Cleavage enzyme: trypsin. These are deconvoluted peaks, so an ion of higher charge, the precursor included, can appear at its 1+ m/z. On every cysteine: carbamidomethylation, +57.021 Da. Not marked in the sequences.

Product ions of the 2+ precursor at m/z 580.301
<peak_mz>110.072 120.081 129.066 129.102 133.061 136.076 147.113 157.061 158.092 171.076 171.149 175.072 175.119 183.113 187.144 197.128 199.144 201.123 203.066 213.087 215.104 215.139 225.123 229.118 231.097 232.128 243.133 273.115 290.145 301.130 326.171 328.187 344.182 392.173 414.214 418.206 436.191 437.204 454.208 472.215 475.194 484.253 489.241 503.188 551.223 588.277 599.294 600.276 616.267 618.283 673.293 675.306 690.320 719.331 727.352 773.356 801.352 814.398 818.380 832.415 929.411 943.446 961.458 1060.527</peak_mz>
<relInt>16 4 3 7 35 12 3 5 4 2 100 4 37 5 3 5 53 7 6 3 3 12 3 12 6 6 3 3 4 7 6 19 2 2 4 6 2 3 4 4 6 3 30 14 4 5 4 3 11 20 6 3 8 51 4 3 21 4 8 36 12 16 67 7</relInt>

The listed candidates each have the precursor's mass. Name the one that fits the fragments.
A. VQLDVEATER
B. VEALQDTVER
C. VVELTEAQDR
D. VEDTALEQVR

Selected: C, VVELTEAQDR. Totals of matched b and y ions: 2 for A, 3 for B, 11 for C and 3 for D.

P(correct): 99%
Matched peaks:
158.09: y1-NH3+
171.15: a2+
175.12: y1+
187.14: LT-CO internal
197.13: LT-H2O internal
199.14: b2+
201.12: VE-CO internal
213.09: TE-H2O internal
215.14: LT internal
225.12: EL-H2O internal
229.12: VE internal
231.10: TE internal
243.13: EL internal
290.15: y2+
301.13: y5-NH3++
326.17: ELT-H2O internal
328.19: b3+
344.18: ELT internal
418.21: y3+
472.22: y4-NH3+
489.24: y4+
600.28: y5-H2O+
618.28: y5+
719.33: y6+
814.40: y7-H2O+
832.42: y7+
943.45: y8-H2O+
961.46: y8+
1060.53: y9+